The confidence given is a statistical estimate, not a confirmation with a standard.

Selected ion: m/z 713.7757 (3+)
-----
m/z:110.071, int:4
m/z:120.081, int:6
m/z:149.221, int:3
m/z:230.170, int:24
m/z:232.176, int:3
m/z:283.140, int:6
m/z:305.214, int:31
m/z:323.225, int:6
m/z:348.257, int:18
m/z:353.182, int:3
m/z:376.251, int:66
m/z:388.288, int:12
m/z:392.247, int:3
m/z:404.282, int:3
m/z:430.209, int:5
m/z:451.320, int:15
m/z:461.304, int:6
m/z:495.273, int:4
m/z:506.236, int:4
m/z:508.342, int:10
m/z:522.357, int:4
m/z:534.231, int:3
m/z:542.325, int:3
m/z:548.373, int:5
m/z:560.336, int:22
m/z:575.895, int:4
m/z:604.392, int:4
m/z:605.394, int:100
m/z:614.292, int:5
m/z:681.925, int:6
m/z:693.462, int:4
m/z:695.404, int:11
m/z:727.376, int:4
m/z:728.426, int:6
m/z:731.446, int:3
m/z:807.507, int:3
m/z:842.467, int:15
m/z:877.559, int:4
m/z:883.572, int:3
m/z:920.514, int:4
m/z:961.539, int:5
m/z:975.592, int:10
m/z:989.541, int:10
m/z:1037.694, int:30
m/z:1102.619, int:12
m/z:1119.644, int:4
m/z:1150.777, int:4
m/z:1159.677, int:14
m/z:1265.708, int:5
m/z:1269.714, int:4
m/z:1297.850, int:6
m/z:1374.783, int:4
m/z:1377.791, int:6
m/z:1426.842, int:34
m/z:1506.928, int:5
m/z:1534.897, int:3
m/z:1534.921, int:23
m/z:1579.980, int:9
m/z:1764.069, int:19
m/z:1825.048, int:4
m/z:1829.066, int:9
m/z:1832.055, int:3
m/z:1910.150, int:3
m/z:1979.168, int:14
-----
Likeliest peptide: [TMTpro]-APSPANFIK[TMTpro]PGK[TMTpro]
Conf.: almost certain
Alternative assignments: none close
Elemental formula: C81[13C]21H166N18[15N]6O24
Calculated mass: 2138.3033 Da
Error: +0.9 ppm
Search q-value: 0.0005
Protein: Glutathione hydrolase 1 proenzyme (Ggt1, Q60928)
Taxon: Mus musculus
Order taken from the database: P2-S3, P4-A5
Interpreted peaks:
-----
m/z:110.071, int:4, assignment:?
m/z:120.081, int:6, assignment:immonium F
m/z:149.221, int:3, assignment:?
m/z:230.170, int:24, assignment:?
m/z:232.176, int:3, assignment:?
m/z:283.140, int:6, assignment:int. PAN
m/z:305.214, int:31, assignment:whole tag
m/z:323.225, int:6, assignment:?
m/z:348.257, int:18, assignment:a1
m/z:353.182, int:3, assignment:int. PSPA
m/z:376.251, int:66, assignment:b1
m/z:388.288, int:12, assignment:?
m/z:392.247, int:3, assignment:?
m/z:404.282, int:3, assignment:?
m/z:430.209, int:5, assignment:int. PANF
m/z:451.320, int:15, assignment:y1
m/z:461.304, int:6, assignment:?
m/z:495.273, int:4, assignment:?
m/z:506.236, int:4, assignment:?
m/z:508.342, int:10, assignment:y2
m/z:522.357, int:4, assignment:?
m/z:534.231, int:3, assignment:?
m/z:542.325, int:3, assignment:b3-H2O
m/z:548.373, int:5, assignment:?
m/z:560.336, int:22, assignment:b3
m/z:575.895, int:4, assignment:y5^2
m/z:604.392, int:4, assignment:?
m/z:605.394, int:100, assignment:y3
m/z:614.292, int:5, assignment:int. PSPANF
m/z:681.925, int:6, assignment:?
m/z:693.462, int:4, assignment:int. FIK[TMTpro]
m/z:695.404, int:11, assignment:?
m/z:727.376, int:4, assignment:?
m/z:728.426, int:6, assignment:b5
m/z:731.446, int:3, assignment:?
m/z:807.507, int:3, assignment:int. NFIK[TMTpro]
m/z:842.467, int:15, assignment:b6
m/z:877.559, int:4, assignment:?
m/z:883.572, int:3, assignment:?
m/z:920.514, int:4, assignment:?
m/z:961.539, int:5, assignment:a7
m/z:975.592, int:10, assignment:int. PANFIK[TMTpro]
m/z:989.541, int:10, assignment:b7
m/z:1037.694, int:30, assignment:y4
m/z:1102.619, int:12, assignment:b8
m/z:1119.644, int:4, assignment:?
m/z:1150.777, int:4, assignment:y5
m/z:1159.677, int:14, assignment:?
m/z:1265.708, int:5, assignment:?
m/z:1269.714, int:4, assignment:?
m/z:1297.850, int:6, assignment:y6
m/z:1374.783, int:4, assignment:?
m/z:1377.791, int:6, assignment:?
m/z:1426.842, int:34, assignment:?
m/z:1506.928, int:5, assignment:a9
m/z:1534.897, int:3, assignment:?
m/z:1534.921, int:23, assignment:b9
m/z:1579.980, int:9, assignment:y9
m/z:1764.069, int:19, assignment:y11
m/z:1825.048, int:4, assignment:?
m/z:1829.066, int:9, assignment:?
m/z:1832.055, int:3, assignment:?
m/z:1910.150, int:3, assignment:?
m/z:1979.168, int:14, assignment:?
-----

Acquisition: The sample was taken from Mus musculus. Sample details: strain: C57BL/6J; genotype: wild type; mixed in run: ages 6, 15, 24 and 30 months. Peptides were generated by digestion with trypsin. The instrument in this experiment was Orbitrap Fusion Lumos.